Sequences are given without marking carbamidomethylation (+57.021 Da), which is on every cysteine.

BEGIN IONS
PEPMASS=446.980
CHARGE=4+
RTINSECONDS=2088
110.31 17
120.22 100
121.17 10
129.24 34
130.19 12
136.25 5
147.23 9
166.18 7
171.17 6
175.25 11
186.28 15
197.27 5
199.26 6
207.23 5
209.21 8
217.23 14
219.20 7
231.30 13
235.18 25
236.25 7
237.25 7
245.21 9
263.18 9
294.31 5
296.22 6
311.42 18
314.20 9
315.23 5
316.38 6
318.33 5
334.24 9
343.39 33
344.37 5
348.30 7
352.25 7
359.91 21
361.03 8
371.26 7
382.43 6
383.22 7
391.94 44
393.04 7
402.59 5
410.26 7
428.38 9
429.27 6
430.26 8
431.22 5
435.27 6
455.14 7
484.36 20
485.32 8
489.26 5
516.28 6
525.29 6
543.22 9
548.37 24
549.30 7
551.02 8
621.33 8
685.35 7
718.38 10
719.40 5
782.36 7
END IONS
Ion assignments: {"y1 +R": 175.25, "y3 +M(+15.99)L": 435.27, "y5 +HL": 685.35, "y5^2": 343.39, "y6 +P": 782.36, "b2 +FD": 263.18, "b10^2": 551.02, "b2-H2O": 245.21, "a2": 235.18, "y6^2 or b3": 391.94, "y4 or y9^2": 548.37, "imm(H)": 110.31, "imm(F)": 120.22}
Proposed peptides: {"FDEGKLPTDPHLM(+15.99)LR": "almost certain"}
Explained intensity: 41% | Bond coverage: 5 of 14 | Protein's organism: Escherichia coli | Measured neutral mass: 1783.891 Da

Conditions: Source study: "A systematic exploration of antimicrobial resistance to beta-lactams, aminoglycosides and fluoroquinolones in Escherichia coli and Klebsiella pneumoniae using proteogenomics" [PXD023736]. Biological source: Escherichia coli. Sample details: material: cell pellet; medium: Mueller-Hinton II broth; time: overnight culture. The proteins underwent trypsin digestion. The spectra come from Orbitrap Fusion Lumos, and fragmentation was by HCD. Fragment m/z values are accurate only to about 0.5.